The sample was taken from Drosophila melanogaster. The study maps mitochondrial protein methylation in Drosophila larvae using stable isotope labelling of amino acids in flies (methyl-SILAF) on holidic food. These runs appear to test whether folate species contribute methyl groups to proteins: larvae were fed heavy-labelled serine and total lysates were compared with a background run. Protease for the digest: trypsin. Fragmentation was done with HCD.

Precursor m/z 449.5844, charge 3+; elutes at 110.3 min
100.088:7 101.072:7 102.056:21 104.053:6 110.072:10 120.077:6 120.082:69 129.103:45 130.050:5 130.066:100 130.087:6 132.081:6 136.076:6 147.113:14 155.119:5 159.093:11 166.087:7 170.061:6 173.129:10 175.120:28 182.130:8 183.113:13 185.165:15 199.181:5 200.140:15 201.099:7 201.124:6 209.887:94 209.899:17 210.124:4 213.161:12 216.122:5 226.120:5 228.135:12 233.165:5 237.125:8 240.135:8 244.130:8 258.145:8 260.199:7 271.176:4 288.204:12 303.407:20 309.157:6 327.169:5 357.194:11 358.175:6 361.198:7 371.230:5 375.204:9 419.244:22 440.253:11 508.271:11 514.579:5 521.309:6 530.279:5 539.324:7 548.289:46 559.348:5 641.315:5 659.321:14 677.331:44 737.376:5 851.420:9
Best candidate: EKIVSIEEMLR (98%)
Modified residues: none | Molecular formula: C58H103N15O19S | Theoretical neutral mass: 1345.7275 Da | Precursor mass error: +2.8 ppm | Matched intensity: 26% | Backbone bonds with an ion: 7 of 10 | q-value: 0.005 | Taxon: Drosophila melanogaster | Neutral mass: 1345.731 Da | Order taken from the database: E1-K2, V4-I6
Matched peaks: 175.120 is y1, 288.204 is y2, 419.244 is y3, 210.124 is y3²⁺, 548.289 is y4, 677.331 is y5, 258.145 is b2, 371.230 is b3, 530.279 is b9²⁺, 271.176 is y2-NH3, 659.321 is y5-H2O, 240.135 is b2-H2O, 539.324 is b5-H2O, 102.056 is a1, 104.053 is M immonium